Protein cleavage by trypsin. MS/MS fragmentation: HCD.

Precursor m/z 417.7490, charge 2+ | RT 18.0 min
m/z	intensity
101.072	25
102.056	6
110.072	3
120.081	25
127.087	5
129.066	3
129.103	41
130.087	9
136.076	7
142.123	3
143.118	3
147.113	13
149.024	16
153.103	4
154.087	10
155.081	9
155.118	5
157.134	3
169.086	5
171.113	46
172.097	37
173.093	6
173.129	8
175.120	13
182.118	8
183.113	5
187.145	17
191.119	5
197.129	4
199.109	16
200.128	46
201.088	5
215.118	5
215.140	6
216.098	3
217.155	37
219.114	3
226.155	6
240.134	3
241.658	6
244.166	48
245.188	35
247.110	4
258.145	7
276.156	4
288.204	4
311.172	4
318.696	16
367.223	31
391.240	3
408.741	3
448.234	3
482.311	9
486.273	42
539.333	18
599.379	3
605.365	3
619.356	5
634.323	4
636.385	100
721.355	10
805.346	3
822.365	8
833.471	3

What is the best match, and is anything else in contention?
TPPGPPLR [99%]

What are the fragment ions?
175.120 is y1 | 288.204 is y2 | 482.311 is y4 | 241.658 is y4^2 | 539.333 is y5 | 636.385 is y6 | 318.696 is y6^2 | 367.223 is y7^2 | 199.109 is b2 | 619.356 is y6-17 | 171.113 is a2 | 408.741 is precursor-18^2

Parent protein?
Tyrosine-protein kinase receptor Tie-1 (TIE1, P35590), residues 72 to 79.